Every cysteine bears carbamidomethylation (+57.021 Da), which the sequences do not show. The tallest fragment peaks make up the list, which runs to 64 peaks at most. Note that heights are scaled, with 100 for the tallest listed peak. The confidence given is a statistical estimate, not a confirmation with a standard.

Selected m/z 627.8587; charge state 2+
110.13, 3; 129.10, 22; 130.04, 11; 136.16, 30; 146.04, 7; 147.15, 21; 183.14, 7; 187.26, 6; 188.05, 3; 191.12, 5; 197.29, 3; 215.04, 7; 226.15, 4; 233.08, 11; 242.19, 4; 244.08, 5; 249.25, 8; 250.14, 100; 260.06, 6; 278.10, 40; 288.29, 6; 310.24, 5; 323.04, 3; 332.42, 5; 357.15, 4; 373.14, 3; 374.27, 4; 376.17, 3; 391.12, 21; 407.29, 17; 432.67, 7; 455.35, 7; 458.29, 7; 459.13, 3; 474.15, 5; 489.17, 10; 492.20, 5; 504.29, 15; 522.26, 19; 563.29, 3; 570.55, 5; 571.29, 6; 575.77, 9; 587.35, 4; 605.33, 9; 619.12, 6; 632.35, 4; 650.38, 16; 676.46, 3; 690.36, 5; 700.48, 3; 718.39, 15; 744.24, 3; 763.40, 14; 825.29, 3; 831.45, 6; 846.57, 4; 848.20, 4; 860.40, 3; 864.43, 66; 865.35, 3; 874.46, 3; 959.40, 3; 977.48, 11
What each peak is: 147.15 is y1 +K, 407.29 is y3 +FL, 522.26 is y4 +D, 650.38 is y5 +K, 763.40 is y6 +I, 864.43 is y7 +T, 278.10 is b2 +NY, 391.12 is b3 +I, 492.20 is b4 +T, 605.33 is b5 +I, 129.10 is y1-H2O, 242.19 is y2-H2O, 504.29 is y4-H2O, 632.35 is y5-H2O, 846.57 is y7-H2O, 373.14 is b3-H2O, 474.15 is b4-H2O, 587.35 is b5-H2O, 831.45 is b7-NH3, 250.14 is a2, 489.17 is y8++ or b8-H2O++, 977.48 is b8-H2O or y8, 136.16 is immonium Y, 865.35 is y7 13C
Sequence: NYITIKDFLK - 0.99
Mods: none
Theoretical neutral mass: 1253.7020 Da
Matched intensity: 68%
Backbone bonds with an ion: 7 of 9
Stretches of unproven order: N1-Y2, F8-L9

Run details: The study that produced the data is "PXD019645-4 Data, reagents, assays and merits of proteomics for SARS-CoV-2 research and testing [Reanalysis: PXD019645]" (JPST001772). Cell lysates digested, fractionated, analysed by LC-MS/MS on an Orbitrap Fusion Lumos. Protein digestion was performed with trypsin. Recorded on Orbitrap Fusion Lumos. MS2 resolution: low (0.5 m/z tolerance).